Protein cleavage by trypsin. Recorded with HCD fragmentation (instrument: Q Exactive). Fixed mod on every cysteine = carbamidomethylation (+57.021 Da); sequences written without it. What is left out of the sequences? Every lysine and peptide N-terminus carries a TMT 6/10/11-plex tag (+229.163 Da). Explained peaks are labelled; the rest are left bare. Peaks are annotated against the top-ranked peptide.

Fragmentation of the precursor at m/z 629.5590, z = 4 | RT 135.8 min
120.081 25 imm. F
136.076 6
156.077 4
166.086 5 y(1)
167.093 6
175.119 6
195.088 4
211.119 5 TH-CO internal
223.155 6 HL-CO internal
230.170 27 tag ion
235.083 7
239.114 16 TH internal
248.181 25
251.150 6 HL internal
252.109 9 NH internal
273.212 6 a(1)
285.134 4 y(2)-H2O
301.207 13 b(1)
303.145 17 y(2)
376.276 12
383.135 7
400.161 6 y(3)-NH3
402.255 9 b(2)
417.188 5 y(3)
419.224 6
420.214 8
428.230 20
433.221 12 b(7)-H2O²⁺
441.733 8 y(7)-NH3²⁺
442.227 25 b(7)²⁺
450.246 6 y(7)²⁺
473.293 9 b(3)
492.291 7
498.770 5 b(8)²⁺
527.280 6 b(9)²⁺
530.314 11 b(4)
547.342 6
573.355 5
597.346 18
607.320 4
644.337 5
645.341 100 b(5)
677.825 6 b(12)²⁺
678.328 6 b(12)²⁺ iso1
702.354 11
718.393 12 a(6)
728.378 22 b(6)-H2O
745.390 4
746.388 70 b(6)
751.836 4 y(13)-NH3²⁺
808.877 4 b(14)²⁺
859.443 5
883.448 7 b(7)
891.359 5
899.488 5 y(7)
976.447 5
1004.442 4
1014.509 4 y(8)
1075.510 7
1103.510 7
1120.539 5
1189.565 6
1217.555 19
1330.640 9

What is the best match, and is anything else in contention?
ATAGDTHLGGEDFDNRLVNHF
Probability correct: 99%
Alternatives: none

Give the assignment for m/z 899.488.
The peak at m/z 899.488 is assigned to y(7), which represents the last 7 residues (NRLVNHF), charge 1+.

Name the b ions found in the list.
b1, b2, b3, b4, b5, b6, b7, b8, b9, b12 and b14.

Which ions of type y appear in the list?
y1, y2, y3, y7 and y8.